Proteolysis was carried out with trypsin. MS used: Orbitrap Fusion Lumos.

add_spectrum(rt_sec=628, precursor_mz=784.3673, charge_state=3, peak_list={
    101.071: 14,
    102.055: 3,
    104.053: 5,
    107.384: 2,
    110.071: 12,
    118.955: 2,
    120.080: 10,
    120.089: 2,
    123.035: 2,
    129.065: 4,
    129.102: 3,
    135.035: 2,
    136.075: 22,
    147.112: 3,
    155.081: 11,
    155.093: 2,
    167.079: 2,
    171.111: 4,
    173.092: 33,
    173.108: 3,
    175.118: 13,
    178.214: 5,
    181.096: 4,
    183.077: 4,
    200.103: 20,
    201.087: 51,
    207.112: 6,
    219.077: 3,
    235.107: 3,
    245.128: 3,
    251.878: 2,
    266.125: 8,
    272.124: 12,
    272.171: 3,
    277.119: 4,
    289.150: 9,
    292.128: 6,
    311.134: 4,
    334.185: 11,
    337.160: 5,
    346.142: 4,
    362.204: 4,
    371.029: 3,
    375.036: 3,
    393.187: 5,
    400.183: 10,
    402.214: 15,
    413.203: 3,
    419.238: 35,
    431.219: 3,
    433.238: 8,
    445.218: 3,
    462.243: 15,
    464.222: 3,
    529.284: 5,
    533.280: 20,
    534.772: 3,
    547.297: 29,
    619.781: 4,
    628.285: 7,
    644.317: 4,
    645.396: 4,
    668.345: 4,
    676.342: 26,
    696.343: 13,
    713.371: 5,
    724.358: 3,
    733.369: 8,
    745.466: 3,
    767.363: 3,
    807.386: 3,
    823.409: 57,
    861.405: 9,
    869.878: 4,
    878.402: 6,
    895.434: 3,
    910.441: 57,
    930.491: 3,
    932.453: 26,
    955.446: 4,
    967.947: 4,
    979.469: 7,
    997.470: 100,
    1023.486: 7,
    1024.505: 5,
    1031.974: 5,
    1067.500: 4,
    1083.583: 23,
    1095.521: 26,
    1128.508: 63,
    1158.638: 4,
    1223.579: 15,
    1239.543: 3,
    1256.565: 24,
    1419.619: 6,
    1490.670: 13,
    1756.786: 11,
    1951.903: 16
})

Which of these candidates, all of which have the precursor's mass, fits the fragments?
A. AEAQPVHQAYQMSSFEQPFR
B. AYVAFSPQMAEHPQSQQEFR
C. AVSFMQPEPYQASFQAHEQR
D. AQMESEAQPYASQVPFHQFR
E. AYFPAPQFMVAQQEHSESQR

The answer is AEAQPVHQAYQMSSFEQPFR, option A.

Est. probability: 0.99
Identified fragments: 175.118 y1; 419.238 y3; 547.297 y4; 676.342 y5; 823.409 y6; 910.441 y7; 997.470 y8; 1128.508 y9; 1256.565 y10; 1419.619 y11; 1490.670 y12; 878.402 y14^2; 1951.903 y16; 201.087 b2; 272.124 b3; 400.183 b4; 733.369 b7; 431.219 b8^2; 932.453 b9; 1095.521 b10; 1223.579 b11; 402.214 y3-17; 529.284 y4-18; 979.469 y8-18; 1239.543 y10-17; 619.781 y10-18^2; 869.878 y14-17^2; 967.947 y16-17^2; 1031.974 y17-17^2; 1067.500 y18-17^2; 183.077 b2-18; 173.092 a2; 200.103 int AQ; 207.112 int AY-28; 219.077 int MS; 235.107 int AY; 245.128 int PF; 266.125 int HQ; 277.119 int FE; 292.128 int YQ; 334.185 int PVH; 337.160 int HQA; 462.243 int QPVH; 533.280 int PVHQA; 696.343 int PVHQAY; 101.071 immonium Q; 102.055 immonium E; 104.053 immonium M; 110.071 immonium H; 120.080 immonium F; 136.075 immonium Y